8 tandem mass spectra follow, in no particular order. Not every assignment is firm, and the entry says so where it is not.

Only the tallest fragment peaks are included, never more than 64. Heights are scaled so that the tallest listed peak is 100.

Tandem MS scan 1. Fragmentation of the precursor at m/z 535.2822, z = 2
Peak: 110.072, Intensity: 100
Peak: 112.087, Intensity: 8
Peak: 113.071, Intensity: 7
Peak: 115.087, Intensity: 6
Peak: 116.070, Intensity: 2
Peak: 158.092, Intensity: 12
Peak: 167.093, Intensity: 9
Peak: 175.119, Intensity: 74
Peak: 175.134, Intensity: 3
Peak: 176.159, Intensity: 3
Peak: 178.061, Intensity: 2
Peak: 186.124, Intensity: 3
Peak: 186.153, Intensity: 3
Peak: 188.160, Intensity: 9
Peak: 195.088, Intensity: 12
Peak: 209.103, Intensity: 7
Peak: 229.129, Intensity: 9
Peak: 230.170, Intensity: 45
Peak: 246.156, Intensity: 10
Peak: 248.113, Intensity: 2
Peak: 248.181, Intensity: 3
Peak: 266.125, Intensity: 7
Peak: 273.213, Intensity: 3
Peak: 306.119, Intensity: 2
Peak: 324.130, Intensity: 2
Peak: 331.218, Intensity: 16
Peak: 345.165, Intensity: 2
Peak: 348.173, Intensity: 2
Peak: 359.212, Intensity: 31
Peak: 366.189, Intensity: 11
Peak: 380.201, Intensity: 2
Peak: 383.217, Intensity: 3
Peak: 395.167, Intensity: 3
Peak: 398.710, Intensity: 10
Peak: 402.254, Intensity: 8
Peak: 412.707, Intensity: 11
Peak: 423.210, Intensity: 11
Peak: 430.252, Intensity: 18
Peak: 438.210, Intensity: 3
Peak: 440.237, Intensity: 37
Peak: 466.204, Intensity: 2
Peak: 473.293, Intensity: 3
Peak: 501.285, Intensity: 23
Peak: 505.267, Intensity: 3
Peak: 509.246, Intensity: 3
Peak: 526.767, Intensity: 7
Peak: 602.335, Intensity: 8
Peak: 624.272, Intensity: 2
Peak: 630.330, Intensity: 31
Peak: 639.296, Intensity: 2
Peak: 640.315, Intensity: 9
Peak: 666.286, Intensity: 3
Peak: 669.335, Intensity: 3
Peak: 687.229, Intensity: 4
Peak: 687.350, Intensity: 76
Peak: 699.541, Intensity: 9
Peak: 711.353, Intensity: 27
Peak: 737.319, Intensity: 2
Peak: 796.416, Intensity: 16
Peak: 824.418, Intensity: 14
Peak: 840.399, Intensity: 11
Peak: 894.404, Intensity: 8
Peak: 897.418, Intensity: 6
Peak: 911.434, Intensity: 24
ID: (+229.16)-EAAEGHAR
Assignment confidence: 0.99
Other contenders: none close
Modifications: a TMT 6/10/11-plex tag on the N-terminus | Elemental formula: C41[13C]4H73N14[15N]O15 | Matched intensity: 82% | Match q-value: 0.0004 | Neutral mass: 1068.550 Da | Cleavage: one end was not made by the enzyme
Peak identities: 110.072 = immonium H; 112.087 = immonium R-NH3; 158.092 = y1-NH3; 167.093 = int GH-CO; 175.119 = y1; 195.088 = int GH; 209.103 = int HA; 229.129 = y2-NH3; 230.170 = cleaved tag; 246.156 = y2; 266.125 = int GHA; 306.119 = int EGH-H2O; 324.130 = int EGH; 331.218 = a1; 359.212 = b1; 366.189 = y3-NH3; 383.217 = y3; 395.167 = int AEGH; 402.254 = a2; 412.707 = b6²⁺; 423.210 = y4-NH3; 430.252 = b2; 440.237 = y4; 473.293 = a3; 501.285 = b3; 526.767 = prec-NH3²⁺; 602.335 = a4; 630.330 = b4; 640.315 = y6; 669.335 = b5-H2O; 687.350 = b5; 711.353 = y7; 796.416 = a6; 824.418 = b6

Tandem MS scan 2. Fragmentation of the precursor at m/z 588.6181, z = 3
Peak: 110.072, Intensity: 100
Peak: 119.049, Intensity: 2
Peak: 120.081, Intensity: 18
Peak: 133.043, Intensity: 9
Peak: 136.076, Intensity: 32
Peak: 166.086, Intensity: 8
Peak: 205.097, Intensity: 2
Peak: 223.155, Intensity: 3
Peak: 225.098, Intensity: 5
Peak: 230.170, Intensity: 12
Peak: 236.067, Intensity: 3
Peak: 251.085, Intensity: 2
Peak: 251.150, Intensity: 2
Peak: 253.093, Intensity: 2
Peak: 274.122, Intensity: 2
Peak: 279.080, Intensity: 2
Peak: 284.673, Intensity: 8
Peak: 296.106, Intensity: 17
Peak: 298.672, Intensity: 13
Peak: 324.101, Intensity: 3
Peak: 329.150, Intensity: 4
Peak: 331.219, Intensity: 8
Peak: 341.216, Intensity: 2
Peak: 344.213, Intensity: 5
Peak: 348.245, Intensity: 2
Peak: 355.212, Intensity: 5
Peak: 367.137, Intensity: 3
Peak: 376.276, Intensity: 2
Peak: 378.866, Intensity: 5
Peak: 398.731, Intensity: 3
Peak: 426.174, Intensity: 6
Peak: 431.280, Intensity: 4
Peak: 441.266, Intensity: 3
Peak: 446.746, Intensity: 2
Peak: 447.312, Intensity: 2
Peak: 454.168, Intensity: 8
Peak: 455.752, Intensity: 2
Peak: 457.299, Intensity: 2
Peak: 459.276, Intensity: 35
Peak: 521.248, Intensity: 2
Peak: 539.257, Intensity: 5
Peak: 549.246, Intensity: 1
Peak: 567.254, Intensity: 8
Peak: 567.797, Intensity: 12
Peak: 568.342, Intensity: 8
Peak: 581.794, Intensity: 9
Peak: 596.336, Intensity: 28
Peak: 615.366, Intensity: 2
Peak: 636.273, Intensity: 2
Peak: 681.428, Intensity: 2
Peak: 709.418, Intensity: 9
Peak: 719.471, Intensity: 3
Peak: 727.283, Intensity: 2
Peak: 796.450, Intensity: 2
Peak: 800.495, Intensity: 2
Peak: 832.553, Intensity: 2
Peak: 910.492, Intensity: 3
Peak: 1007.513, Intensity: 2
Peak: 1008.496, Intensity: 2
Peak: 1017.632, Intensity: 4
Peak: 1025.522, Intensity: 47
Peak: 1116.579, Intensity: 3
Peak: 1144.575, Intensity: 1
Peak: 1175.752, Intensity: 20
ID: (+229.16)-TQHLSNDHIC(+57.02)YF
Assignment confidence: 0.99
Other contenders: none close
Modifications: a TMT 6/10/11-plex tag on the N-terminus and carbamidomethylation on C10 | Elemental formula: C75[13C]4H115N20[15N]O23S | Matched intensity: 79% | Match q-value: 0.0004 | Neutral mass: 1762.832 Da | Cleavage: one end was not made by the enzyme
Peak identities: 110.072 = immonium H; 120.081 = immonium F; 133.043 = immonium C(cam); 136.076 = immonium Y; 166.086 = y1; 223.155 = int HL-CO; 225.098 = int DH-CO; 230.170 = cleaved tag; 251.150 = int HL; 253.093 = int DH; 274.122 = int IC(+57.02); 296.106 = int C(+57.02)Y-CO; 298.672 = b3²⁺; 324.101 = int C(+57.02)Y; 329.150 = y2; 331.219 = b1; 355.212 = b4²⁺; 367.137 = int NDH; 398.731 = b5²⁺; 431.280 = a2; 441.266 = b2-H2O; 446.746 = b6-H2O²⁺; 454.168 = int SNDH; 455.752 = b6²⁺; 459.276 = b2; 568.342 = a3; 581.794 = b8²⁺; 596.336 = b3; 681.428 = a4; 709.418 = b4; 796.450 = b5; 910.492 = b6; 1007.513 = b7-H2O; 1008.496 = b7-NH3; 1025.522 = b7; 1144.575 = b8-H2O

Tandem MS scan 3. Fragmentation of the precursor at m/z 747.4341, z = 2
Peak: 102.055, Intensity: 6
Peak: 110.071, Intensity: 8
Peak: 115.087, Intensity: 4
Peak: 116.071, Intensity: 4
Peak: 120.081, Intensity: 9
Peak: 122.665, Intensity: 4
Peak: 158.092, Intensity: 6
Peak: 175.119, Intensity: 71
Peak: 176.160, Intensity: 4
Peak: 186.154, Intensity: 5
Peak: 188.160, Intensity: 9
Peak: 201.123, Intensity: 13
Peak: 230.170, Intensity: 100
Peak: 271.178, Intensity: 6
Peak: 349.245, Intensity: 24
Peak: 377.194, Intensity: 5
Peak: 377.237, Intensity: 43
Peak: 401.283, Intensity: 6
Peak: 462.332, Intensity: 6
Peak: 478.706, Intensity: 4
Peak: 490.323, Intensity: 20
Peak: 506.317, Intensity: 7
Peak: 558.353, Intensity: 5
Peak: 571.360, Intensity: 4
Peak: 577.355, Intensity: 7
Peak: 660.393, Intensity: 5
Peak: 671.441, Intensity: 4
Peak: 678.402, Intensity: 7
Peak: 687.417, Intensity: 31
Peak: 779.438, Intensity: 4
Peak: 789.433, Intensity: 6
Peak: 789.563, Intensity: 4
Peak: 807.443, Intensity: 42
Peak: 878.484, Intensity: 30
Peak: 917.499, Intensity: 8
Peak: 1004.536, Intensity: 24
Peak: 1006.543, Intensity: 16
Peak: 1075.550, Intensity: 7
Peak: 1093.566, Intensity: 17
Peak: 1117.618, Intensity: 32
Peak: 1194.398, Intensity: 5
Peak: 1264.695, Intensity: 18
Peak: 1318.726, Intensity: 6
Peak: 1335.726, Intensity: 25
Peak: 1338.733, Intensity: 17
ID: (+229.16)-FLSTEAQSLLR
Assignment confidence: 0.90
Other contenders: none close
Modifications: a TMT 6/10/11-plex tag on the N-terminus | Elemental formula: C64[13C]4H113N16[15N]O20 | Matched intensity: 79% | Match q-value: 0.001 | Neutral mass: 1492.854 Da | Cleavage: one end was not made by the enzyme
Peak identities: 102.055 = immonium E; 120.081 = immonium F; 158.092 = y1-NH3; 175.119 = y1; 201.123 = int LS; 230.170 = cleaved tag; 271.178 = y2-NH3; 349.245 = a1; 377.237 = b1; 401.283 = y3; 462.332 = a2; 490.323 = b2; 577.355 = b3; 660.393 = b4-H2O; 678.402 = b4; 687.417 = y6; 789.433 = b5-H2O; 807.443 = b5; 878.484 = b6; 917.499 = y8; 1004.536 = y9; 1006.543 = b7; 1075.550 = b8-H2O; 1093.566 = b8; 1117.618 = y10

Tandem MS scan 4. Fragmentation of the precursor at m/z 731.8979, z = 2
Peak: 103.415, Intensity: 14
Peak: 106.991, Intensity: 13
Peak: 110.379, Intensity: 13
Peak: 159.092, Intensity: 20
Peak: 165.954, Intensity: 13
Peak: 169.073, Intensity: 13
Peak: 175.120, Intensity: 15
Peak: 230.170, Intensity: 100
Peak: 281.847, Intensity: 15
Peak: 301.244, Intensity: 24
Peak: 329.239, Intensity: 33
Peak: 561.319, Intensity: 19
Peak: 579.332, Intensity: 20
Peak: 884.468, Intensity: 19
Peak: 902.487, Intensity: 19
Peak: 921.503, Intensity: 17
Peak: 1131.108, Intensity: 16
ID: (+229.16)-VYSPPEWISR
Assignment confidence: 0.75
Other contenders: something unlisted (confidence 0.25)
Neutral mass: 1461.781 Da
Peak identities: 159.092 = immonium W; 175.120 = y1; 230.170 = cleaved tag; 301.244 = a1; 329.239 = b1; 561.319 = y4; 579.332 = b3; 884.468 = y7; 902.487 = b6

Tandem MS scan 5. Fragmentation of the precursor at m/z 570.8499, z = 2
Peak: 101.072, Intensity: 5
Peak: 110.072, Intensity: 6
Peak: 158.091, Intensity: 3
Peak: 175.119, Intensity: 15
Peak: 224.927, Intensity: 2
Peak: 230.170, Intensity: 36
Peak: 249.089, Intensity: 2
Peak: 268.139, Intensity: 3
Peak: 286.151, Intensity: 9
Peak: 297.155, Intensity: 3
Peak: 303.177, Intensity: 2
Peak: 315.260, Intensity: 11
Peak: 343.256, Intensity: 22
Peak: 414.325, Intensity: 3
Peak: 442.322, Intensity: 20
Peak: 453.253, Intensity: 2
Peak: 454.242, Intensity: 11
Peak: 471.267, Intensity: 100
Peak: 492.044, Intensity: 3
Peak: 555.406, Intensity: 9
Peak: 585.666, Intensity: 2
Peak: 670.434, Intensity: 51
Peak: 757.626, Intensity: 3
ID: (+229.16)-LVLDPAQR
Assignment confidence: 0.99
Other contenders: none close
Modifications: a TMT 6/10/11-plex tag on the N-terminus | Elemental formula: C48[13C]4H90N13[15N]O14 | Matched intensity: 94% | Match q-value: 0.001 | Neutral mass: 1139.685 Da | Cleavage: one end was not made by the enzyme
Peak identities: 101.072 = immonium Q; 158.091 = y1-NH3; 175.119 = y1; 230.170 = cleaved tag; 286.151 = y2-NH3; 297.155 = int PAQ; 303.177 = y2; 315.260 = a1; 343.256 = b1; 414.325 = a2; 442.322 = b2; 453.253 = y4-H2O; 454.242 = y4-NH3; 471.267 = y4; 555.406 = b3; 670.434 = b4

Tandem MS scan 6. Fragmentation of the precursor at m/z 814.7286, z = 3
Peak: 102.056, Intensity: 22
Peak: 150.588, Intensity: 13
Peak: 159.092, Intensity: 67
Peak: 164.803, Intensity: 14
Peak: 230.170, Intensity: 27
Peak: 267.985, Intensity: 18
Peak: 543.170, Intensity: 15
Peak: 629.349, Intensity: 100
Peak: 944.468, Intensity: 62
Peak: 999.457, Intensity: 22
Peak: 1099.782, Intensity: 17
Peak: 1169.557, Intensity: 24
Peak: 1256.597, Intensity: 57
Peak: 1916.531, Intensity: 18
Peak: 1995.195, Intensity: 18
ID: (+229.16)-VDGQWEELSGLDEEQHSVR
Assignment confidence: 0.90
Other contenders: none close
Modifications: a TMT 6/10/11-plex tag on the N-terminus | Elemental formula: C101[13C]4H161N28[15N]O38 | Matched intensity: 77% | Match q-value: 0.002 | Neutral mass: 2441.164 Da | Cleavage: one end was not made by the enzyme
Peak identities: 102.056 = immonium E; 159.092 = immonium W; 230.170 = cleaved tag; 629.349 = b4; 944.468 = b6; 999.457 = y8; 1169.557 = y10; 1256.597 = y11

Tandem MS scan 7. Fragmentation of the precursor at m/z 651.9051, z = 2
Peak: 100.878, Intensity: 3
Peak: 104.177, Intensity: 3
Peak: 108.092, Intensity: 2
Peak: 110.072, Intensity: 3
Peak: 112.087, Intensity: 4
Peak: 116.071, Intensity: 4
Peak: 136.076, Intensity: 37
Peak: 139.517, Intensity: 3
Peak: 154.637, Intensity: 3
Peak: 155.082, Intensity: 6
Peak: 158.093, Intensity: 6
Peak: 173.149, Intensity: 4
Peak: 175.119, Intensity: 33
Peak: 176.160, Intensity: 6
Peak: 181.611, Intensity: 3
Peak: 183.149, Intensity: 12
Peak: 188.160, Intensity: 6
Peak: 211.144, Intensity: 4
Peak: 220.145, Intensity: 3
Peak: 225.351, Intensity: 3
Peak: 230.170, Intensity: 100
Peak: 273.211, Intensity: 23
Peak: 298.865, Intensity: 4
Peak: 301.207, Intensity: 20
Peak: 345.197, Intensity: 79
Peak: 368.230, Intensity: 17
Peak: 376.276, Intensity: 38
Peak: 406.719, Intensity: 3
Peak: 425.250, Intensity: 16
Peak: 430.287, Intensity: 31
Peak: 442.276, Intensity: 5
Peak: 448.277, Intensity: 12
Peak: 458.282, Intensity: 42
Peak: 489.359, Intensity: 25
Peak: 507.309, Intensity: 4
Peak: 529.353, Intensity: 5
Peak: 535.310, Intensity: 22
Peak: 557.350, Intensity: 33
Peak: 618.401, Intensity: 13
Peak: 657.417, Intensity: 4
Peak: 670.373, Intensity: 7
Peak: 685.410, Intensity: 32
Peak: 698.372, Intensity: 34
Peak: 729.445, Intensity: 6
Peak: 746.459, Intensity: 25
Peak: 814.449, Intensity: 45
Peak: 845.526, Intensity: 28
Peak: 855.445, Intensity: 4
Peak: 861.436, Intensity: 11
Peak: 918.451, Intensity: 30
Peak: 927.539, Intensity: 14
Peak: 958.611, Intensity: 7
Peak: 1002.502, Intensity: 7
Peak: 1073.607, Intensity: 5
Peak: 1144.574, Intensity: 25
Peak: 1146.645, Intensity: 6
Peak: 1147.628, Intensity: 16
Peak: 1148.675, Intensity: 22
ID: (+229.16)-DIVQELK(+229.16)
Assignment confidence: 0.99
Other contenders: none close
Modifications: a TMT 6/10/11-plex tag on the N-terminus and a TMT 6/10/11-plex tag on K7 | Elemental formula: C53[13C]8H105N11[15N]2O17 | Matched intensity: 54% | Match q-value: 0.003 | Neutral mass: 1301.796 Da | Cleavage: one end was not made by the enzyme
Peak identities: 230.170 = cleaved tag; 345.197 = b1; 376.276 = y1; 430.287 = a2; 458.282 = b2; 489.359 = y2; 529.353 = a3; 557.350 = b3; 618.401 = y3; 657.417 = a4; 685.410 = b4; 746.459 = y4; 814.449 = b5; 845.526 = y5; 927.539 = b6; 958.611 = y6

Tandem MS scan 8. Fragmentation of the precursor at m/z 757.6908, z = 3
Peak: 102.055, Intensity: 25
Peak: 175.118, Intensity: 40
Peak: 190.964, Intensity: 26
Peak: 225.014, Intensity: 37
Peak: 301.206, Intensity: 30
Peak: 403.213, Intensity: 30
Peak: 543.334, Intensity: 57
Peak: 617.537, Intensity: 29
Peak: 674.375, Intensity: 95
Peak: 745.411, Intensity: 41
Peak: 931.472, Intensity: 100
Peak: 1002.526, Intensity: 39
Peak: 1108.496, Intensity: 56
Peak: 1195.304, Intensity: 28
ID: (+229.16)-AIEMAEGAPPLC(+57.02)DM(+15.99)HPMR
Assignment confidence: 0.85
Other contenders: something unlisted (confidence 0.15)
Modifications: a TMT 6/10/11-plex tag on the N-terminus, carbamidomethylation on C12 and oxidation on M14 | Elemental formula: C92[13C]4H156N25[15N]O29S4 | Matched intensity: 81% | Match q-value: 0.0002 | Neutral mass: 2270.051 Da | Cleavage: one end was not made by the enzyme
Peak identities: 102.055 = immonium E; 175.118 = y1; 301.206 = b1; 403.213 = y3; 543.334 = b3; 674.375 = b4; 745.411 = b5; 931.472 = b7; 1002.526 = b8; 1108.496 = y9-CH4SO

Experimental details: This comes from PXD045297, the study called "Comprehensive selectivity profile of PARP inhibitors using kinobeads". The sample was obtained from Homo sapiens. Kinobeads competition pull-down with PARP inhibitors (olaparib, talazoparib, niraparib) in a lysate mix of human cell lines and placenta, in a 9-point dose-response with TMT quantification. The aim is to find kinase off-targets of each inhibitor. Protein digestion was performed with trypsin.